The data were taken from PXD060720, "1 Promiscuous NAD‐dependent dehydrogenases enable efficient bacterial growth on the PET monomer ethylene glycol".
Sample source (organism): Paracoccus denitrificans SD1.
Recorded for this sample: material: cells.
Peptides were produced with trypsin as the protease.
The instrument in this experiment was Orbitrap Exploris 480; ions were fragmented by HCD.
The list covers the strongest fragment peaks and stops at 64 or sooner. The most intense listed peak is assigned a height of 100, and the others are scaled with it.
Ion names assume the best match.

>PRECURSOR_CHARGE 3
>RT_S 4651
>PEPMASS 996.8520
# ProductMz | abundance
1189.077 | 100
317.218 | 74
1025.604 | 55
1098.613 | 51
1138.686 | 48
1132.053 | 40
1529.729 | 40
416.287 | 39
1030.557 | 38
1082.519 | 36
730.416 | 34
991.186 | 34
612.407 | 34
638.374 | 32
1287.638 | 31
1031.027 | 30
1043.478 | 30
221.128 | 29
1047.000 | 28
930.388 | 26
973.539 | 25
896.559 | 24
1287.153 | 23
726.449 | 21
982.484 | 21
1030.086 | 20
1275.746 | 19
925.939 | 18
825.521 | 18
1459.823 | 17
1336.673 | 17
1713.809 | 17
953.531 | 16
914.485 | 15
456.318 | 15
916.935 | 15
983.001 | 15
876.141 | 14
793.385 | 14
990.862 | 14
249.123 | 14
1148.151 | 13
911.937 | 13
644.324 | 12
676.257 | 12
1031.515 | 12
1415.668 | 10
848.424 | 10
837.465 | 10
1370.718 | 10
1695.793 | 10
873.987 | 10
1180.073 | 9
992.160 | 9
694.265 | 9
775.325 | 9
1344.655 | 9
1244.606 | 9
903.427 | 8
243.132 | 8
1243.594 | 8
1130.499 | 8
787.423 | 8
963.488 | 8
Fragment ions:
mz,ion
221.128,a2
243.132,int LE
249.123,b2
317.218,y3
416.287,y4
612.407,y6
638.374,y12++
676.257,b6-H2O
694.265,b6
726.449,y7
730.416,y14++
775.325,b7-H2O
825.521,y8
896.559,y9
916.935,b17-H2O++
925.939,b17++
930.388,b8
973.539,y19++
982.484,b18++
990.862,prec-H2O+++
991.186,prec-NH3+++
1025.604,y10
1030.086,y20++
1043.478,b9
1047.000,b19++
1082.519,b20++
1098.613,y21++
1130.499,b10
1132.053,b21++
1138.686,y11
1148.151,y22++
1180.073,b22-H2O++
1189.077,b22++
1243.594,b11
1244.606,b11 isotope
1275.746,y12
1287.153,b24++
1336.673,b25++
1344.655,b12
1370.718,y26++
1415.668,b13
1459.823,y14
1529.729,b14
1695.793,b16-H2O
1713.809,b16
Interpretation: TFDDNTVHLSLTANPSHLEAVNPVVLGK
Match confidence: 0.99
Modified residues: none | Calculated monoisotopic mass: 2987.5352 Da | Precursor mass error: -0.4 ppm | Explained intensity: 80% | Cleavages seen: 19 of 27 | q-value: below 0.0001 | Taxon: Paracoccus denitrificans | Neutral mass: 2987.534 Da